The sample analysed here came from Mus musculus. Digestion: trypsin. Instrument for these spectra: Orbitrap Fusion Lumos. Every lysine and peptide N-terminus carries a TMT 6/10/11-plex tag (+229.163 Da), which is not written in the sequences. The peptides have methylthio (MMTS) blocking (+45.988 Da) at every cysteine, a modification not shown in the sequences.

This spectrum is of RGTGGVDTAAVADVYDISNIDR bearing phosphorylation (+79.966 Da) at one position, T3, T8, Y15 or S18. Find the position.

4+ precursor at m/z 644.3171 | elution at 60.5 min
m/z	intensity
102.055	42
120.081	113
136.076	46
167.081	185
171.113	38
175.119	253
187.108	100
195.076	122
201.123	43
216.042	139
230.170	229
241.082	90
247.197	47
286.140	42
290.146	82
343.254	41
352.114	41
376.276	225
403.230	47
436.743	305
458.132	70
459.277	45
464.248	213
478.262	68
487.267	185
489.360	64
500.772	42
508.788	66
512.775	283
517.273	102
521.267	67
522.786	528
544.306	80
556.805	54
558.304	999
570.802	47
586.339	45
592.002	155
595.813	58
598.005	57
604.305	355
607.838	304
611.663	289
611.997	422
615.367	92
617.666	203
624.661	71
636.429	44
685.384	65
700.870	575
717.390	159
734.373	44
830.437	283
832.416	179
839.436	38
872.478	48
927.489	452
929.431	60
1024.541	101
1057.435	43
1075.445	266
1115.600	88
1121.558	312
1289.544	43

The answer is Y15, corresponding to RGTGGVDTAAVADVY(+79.97)DISNIDR. Looking at y5+ at 604.305, y6+ at 717.390 and y7+ at 832.416, the match is with Y15, not with S18. The site that agrees with b9++ at 522.786, b10++ at 558.304 and b13++ at 700.870 is Y15 and not T8. ion(s): b9++ at 522.786, b10++ at 558.304 and b13++ at 700.870 | fits: Y15 | does not fit: T3.

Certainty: 99%
Marked peaks: 175.119 -> y1+ | 290.146 -> y2+ | 403.230 -> y3+ | 517.273 -> y4+ | 604.305 -> y5+ | 717.390 -> y6+ | 832.416 -> y7+ | 1075.445 -> y8+ | 1289.544 -> y10+ | 872.478 -> b7+ | 436.743 -> b7++ | 487.267 -> b8++ | 522.786 -> b9++ | 1115.600 -> b10+ | 558.304 -> b10++ | 607.838 -> b11++ | 700.870 -> b13++ | 929.431 -> b16++ | 1057.435 -> y8-H2O+ | 478.262 -> b8-H2O++ | 171.113 -> int AV | 201.123 -> int IS | 286.140 -> int VAD | 458.132 -> int DVY(+79.97) | 136.076 -> immonium Y | 216.042 -> immonium Y(ph) | 230.170 -> whole tag